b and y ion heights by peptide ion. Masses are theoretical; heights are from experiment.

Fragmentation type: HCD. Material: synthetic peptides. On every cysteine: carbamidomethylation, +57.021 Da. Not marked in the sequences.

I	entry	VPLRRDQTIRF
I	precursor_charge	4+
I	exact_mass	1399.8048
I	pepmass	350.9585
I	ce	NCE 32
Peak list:
peak 166.086 I=10 y1
peak 322.187 I=5 y2
peak 402.235 I=4 y9^3
peak 434.586 I=100 y10^3
peak 468.257 I=3 y7^2
peak 536.319 I=3 y4
peak 664.378 I=12 y5
peak 779.405 I=2 y6

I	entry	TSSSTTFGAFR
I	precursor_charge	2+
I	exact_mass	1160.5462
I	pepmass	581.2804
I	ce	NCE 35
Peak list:
peak 175.119 I=83 y1
peak 189.087 I=56 b2
peak 322.187 I=14 y2
peak 393.224 I=10 y3
peak 450.246 I=63 y4
peak 597.314 I=76 y5
peak 698.362 I=100 y6
peak 799.410 I=68 y7
peak 886.442 I=56 y8
peak 973.474 I=94 y9
peak 1060.506 I=9 y10

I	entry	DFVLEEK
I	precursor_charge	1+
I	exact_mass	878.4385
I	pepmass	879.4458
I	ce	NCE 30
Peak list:
peak 147.113 I=7 y1
peak 263.103 I=79 b2
peak 276.155 I=67 y2
peak 362.171 I=100 b3
peak 405.198 I=49 y3
peak 475.255 I=31 b4
peak 518.282 I=55 y4
peak 604.298 I=7 b5

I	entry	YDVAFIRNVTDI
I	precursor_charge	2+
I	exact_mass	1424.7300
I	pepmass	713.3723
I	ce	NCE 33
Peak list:
peak 132.102 I=11 y1
peak 247.129 I=26 y2
peak 279.098 I=100 b2
peak 348.177 I=7 y3
peak 378.166 I=40 b3
peak 449.203 I=10 b4
peak 490.253 I=2 b8^2
peak 539.788 I=2 b9^2
peak 590.311 I=1 b10^2
peak 596.271 I=5 b5
peak 709.356 I=1 b6
peak 717.389 I=27 y6
peak 830.473 I=35 y7
peak 865.457 I=6 b7
peak 977.541 I=64 y8
peak 979.500 I=13 b8
peak 1048.579 I=70 y9
peak 1078.568 I=18 b9
peak 1147.647 I=24 y10
peak 1179.616 I=13 b10
peak 1262.674 I=12 y11
peak 1294.643 I=13 b11

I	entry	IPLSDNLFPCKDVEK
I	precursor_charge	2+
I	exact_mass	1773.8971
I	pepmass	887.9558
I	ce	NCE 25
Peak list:
peak 147.113 I=8 y1
peak 211.144 I=19 b2
peak 276.155 I=12 y2
peak 324.228 I=9 b3
peak 375.224 I=12 y3
peak 411.260 I=4 b4
peak 490.251 I=10 y4
peak 526.287 I=13 b5
peak 618.346 I=3 y5
peak 625.316 I=3 y10^2
peak 640.330 I=14 b6
peak 682.829 I=2 y11^2
peak 700.848 I=5 b12^2
peak 726.345 I=15 y12^2
peak 750.382 I=5 b13^2
peak 753.414 I=17 b7
peak 778.376 I=3 y6
peak 782.887 I=7 y13^2
peak 814.903 I=9 b14^2
peak 831.414 I=100 y14^2
peak 875.429 I=78 y7
peak 900.483 I=29 b8
peak 1022.498 I=28 y8
peak 1135.582 I=6 y9
peak 1157.566 I=1 b10
peak 1249.625 I=12 y10
peak 1285.661 I=3 b11
peak 1364.651 I=7 y11
peak 1400.688 I=5 b12
peak 1451.683 I=12 y12
peak 1499.756 I=7 b13
peak 1564.768 I=10 y13
peak 1628.799 I=4 b14

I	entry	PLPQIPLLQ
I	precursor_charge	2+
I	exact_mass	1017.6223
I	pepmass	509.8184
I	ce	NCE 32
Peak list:
peak 147.076 I=100 y1
peak 211.144 I=45 b2
peak 260.160 I=53 y2
peak 436.255 I=43 b4
peak 470.297 I=58 y4
peak 549.340 I=72 b5
peak 646.392 I=11 b6
peak 759.476 I=29 b7

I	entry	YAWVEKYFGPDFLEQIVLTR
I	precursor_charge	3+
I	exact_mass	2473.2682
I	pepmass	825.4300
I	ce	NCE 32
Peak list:
peak 175.119 I=29 y1
peak 235.108 I=42 b2
peak 276.167 I=29 y2
peak 389.251 I=52 y3
peak 421.187 I=38 b3
peak 488.319 I=87 y4
peak 601.403 I=58 y5
peak 729.462 I=65 y6
peak 858.504 I=100 y7
peak 913.496 I=16 y15^2
peak 971.588 I=37 y8
peak 1118.657 I=18 y9

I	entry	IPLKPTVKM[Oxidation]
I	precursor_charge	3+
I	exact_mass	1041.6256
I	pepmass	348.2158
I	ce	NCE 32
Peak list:
peak 166.053 I=34 y1
peak 211.144 I=30 b2
peak 294.148 I=57 y2
peak 296.162 I=9 y5^2
peak 360.210 I=11 y6^2
peak 393.217 I=19 y3
peak 416.752 I=1 y7^2
peak 465.278 I=8 y8^2
peak 494.264 I=12 y4
peak 591.317 I=100 y5
peak 719.412 I=22 y6
peak 832.496 I=8 y7

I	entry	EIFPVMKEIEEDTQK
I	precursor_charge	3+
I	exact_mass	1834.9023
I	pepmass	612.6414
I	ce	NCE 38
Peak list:
peak 147.113 I=65 y1
peak 243.134 I=100 b2
peak 275.171 I=30 y2
peak 376.219 I=68 y3
peak 491.246 I=49 y4
peak 560.280 I=34 y9^2
peak 620.289 I=54 y5
peak 625.800 I=38 y10^2
peak 675.334 I=29 y11^2
peak 723.861 I=50 y12^2
peak 749.331 I=82 y6
peak 797.395 I=8 y13^2
peak 845.406 I=11 b14^2
peak 862.415 I=65 y7
peak 991.458 I=82 y8
peak 1119.553 I=42 y9
peak 1250.593 I=48 y10
peak 1349.662 I=12 y11

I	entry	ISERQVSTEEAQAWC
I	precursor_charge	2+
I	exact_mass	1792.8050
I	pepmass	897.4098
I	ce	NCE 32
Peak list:
peak 179.048 I=100 y1
peak 201.123 I=5 b2
peak 365.128 I=22 y2
peak 436.165 I=5 y3
peak 580.283 I=10 b10^2
peak 615.802 I=6 b11^2
peak 713.394 I=10 b6
peak 715.350 I=7 b13^2
peak 901.474 I=7 b8
peak 1030.516 I=9 b9
peak 1159.559 I=13 b10
peak 1230.596 I=11 b11
peak 1358.655 I=15 b12
peak 1429.692 I=25 b13

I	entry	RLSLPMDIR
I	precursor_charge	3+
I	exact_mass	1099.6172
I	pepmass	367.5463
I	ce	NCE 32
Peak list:
peak 175.119 I=30 y1
peak 270.192 I=10 b2
peak 288.203 I=100 y2
peak 316.165 I=12 y5^2
peak 357.224 I=45 b3
peak 403.230 I=23 y3
peak 470.309 I=46 b4
peak 534.270 I=23 y4
peak 631.323 I=18 y5